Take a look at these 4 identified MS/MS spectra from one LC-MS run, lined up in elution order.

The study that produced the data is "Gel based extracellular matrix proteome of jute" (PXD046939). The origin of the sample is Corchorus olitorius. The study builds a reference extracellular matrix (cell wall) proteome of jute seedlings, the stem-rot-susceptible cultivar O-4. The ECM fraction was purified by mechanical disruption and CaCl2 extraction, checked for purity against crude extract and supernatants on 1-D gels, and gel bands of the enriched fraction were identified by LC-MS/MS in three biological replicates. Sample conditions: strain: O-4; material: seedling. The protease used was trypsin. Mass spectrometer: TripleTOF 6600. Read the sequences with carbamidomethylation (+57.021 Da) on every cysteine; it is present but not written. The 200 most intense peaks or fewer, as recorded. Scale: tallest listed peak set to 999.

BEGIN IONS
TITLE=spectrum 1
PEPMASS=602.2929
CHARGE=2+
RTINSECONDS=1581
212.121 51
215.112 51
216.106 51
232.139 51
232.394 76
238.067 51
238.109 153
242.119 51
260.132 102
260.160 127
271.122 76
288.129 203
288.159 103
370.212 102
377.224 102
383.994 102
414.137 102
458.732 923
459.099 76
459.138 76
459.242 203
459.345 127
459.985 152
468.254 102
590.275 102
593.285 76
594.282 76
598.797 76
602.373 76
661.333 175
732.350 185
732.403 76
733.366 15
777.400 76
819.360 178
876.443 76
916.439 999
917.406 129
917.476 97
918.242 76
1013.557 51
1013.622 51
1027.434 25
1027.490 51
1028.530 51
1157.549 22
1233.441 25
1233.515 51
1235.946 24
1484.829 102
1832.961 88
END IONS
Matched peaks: 916.439: y10+, 458.732: y10++, 288.129: b2+, 732.350: y8+, 819.360: y9+, 661.333: y7+, 260.132: a2+, 590.275: y6+, 593.285: precursor-H2O++, 215.112: y2-NH3+, 232.139: y2+
Sequences that fit: {"WTPSAADTAAGR": "90%"}
Monoisotopic mass: 1202.5680 Da
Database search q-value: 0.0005

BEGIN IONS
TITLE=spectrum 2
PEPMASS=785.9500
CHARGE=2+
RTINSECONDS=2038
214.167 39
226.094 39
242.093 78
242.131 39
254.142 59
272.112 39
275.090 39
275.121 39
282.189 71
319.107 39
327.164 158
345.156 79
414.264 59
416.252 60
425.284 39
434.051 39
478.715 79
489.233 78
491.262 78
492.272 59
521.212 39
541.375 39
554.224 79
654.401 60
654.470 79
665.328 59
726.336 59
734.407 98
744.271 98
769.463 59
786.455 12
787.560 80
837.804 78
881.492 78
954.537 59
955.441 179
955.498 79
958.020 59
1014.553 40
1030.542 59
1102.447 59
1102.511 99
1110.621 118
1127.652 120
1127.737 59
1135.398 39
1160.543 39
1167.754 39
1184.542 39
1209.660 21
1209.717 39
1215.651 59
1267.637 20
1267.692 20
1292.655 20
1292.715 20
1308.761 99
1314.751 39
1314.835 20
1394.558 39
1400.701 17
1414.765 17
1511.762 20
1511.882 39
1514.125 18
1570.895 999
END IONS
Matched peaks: 1570.895: precursor+, 327.164: b4-H2O+, 1127.652: y10+, 1110.621: y10-NH3+, 1308.761: y12-NH3+, 654.401: y12-H2O++, 769.463: y6+, 1030.542: b11+, 1014.553: y9+, 1209.717: y11-NH3+
Sequences that fit: {"ASSVVISGTDIIRPR": "90%"}
Monoisotopic mass: 1569.8839 Da
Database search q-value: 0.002

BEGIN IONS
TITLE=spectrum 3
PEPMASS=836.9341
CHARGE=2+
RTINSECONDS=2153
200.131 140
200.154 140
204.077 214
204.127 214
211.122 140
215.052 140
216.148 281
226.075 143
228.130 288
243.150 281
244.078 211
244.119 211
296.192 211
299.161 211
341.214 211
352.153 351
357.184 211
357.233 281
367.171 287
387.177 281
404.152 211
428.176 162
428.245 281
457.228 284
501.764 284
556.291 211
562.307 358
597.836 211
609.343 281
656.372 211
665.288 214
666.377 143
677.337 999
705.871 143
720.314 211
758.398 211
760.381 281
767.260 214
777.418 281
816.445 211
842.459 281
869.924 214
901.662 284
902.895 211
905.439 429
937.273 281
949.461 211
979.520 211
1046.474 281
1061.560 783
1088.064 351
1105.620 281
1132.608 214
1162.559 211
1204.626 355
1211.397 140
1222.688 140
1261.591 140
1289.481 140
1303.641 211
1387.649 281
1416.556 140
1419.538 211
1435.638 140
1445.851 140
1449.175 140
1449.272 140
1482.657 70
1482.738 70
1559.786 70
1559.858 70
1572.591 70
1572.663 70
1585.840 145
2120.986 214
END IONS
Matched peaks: 677.337: y7+, 1061.560: y11+, 905.439: y9+, 562.307: y6+, 228.130: b2+, 1132.608: y12+, 341.214: b3+, 758.398: y8-H2O+, 979.520: b10-NH3+, 200.131: a2+, 1559.786: y16+
Sequences that fit: {"LNLEAAGVEVDSTGAVK": "99%"}
Monoisotopic mass: 1671.8679 Da
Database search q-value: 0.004

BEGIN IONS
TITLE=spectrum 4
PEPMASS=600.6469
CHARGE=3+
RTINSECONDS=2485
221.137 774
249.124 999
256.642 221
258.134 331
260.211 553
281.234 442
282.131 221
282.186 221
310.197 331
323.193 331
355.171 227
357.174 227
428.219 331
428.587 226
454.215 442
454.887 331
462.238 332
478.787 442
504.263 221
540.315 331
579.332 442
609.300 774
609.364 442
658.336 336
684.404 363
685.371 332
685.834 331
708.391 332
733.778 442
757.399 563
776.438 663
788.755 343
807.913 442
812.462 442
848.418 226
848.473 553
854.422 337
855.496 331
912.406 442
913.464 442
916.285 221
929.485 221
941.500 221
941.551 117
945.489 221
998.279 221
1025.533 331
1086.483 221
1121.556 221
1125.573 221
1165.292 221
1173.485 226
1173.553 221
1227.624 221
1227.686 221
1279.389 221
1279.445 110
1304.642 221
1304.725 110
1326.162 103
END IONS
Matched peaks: 249.124: b2+, 757.399: b7-H2O+, 708.391: y6+, 428.219: y7++, 1025.533: y9+, 504.263: y9-H2O++, 945.489: b9+
Sequences that fit: {"TFTPTQVLGM(ox)VFSDLK": "90%"}
Monoisotopic mass: 1798.9175 Da
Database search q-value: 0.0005